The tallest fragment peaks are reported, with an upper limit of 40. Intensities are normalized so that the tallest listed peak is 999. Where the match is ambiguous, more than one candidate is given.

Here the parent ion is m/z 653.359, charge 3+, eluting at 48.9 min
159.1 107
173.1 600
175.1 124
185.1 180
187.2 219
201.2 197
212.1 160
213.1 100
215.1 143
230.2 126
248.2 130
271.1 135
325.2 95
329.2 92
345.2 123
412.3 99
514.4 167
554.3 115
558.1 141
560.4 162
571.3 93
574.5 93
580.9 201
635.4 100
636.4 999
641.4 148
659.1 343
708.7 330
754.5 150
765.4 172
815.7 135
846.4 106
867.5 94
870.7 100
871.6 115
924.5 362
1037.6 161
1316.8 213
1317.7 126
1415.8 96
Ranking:
1. TVQTIVSDIENRPASVTK (very likely, 90%)
Theoretical neutral mass: 1957.0480 Da
Matched intensity: 39%
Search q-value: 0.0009
Protein: Paraflagellar rod component (Tb10.6k15.0810, Q38A18)
Position in protein: 446-463
Observed mass: 1957.055 Da
Fragment ions: {"173.1": "a2", "201.2": "b2", "230.2": "y2-H2O", "248.2": "y2", "329.2": "b3", "412.3": "b4-H2O", "558.1": "y10++", "659.1": "y12++", "708.7": "y13++", "765.4": "y14++", "815.7": "y15++", "870.7": "y16-H2O++", "1316.8": "y12", "1317.7": "y12 isotope", "1415.8": "y13"}

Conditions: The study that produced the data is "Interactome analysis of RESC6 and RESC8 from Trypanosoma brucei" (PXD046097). Source species: Trypanosoma brucei. The sample: strain: procyclic form 29-13; material: mitochondrial extract; extract: streptavidin pulldown of biotinylated proteins; genotype: RESC8-TurboID, RESC14 RNAi. Proteins were digested with trypsin. Instrument: Orbitrap Fusion Lumos (fragmentation by HCD). Low-resolution MS/MS; allow 0.5 m/z on fragment masses.